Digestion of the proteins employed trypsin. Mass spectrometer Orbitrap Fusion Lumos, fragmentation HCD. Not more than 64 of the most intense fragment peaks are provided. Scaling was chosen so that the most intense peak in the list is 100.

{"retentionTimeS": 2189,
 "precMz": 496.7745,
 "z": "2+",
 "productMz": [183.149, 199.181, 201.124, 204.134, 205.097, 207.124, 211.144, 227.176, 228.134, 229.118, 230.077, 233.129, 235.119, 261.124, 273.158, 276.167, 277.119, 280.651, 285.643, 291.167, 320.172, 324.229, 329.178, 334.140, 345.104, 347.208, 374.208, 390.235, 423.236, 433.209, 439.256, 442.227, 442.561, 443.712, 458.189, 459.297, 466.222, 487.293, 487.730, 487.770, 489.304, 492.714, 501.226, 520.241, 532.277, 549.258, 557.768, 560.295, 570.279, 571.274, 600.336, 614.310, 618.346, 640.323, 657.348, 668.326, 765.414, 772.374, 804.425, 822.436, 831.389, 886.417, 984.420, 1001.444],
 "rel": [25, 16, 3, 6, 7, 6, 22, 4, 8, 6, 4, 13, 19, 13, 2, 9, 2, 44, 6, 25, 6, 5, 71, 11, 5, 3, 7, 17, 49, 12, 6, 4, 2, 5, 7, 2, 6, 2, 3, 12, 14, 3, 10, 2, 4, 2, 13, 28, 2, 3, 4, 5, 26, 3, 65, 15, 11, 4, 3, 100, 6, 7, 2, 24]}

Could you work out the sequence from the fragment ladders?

The neutral mass of the precursor (m/z 496.7745, 2+) is 991.534 Da.

y ladder as read from the C-terminus, with water plus a proton (19.018) as the base:
y2 204.134: +185.116 = possibly G + K (order not shown)
y3 291.167: +87.033 = S
y4 390.235: +99.068 = V
y5 489.304: +99.069 = V
y6 618.346: +129.042 = E
y7 765.414: +147.068 = F
y8 822.436: +57.022 = G
Mass difference, last y ion to MH+: 170.11 = possibly A + V, or G + L/I (order not shown)

What the steps support is <170.11>GFEVVS<185.116>; they leave the rest open.

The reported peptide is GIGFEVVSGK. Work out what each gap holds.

Gap 170.11 -> GI (170.106)
Gap 185.116 -> GK (185.116)
Calculated mass 991.534 Da; observed 991.534 Da.

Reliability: 99%
Identified fragments: 204.13 [y2+]; 228.13 [b3+]; 273.16 [y3-H2O+]; 291.17 [y3+]; 334.14 [GFE internal]; 374.21 [y7-H2O++]; 390.24 [y4+]; 433.21 [GFEV internal]; 487.77 [p-H2O++]; 489.30 [y5+]; 600.34 [y6-H2O+]; 618.35 [y6+]; 765.41 [y7+]; 804.43 [y8-H2O+]; 822.44 [y8+]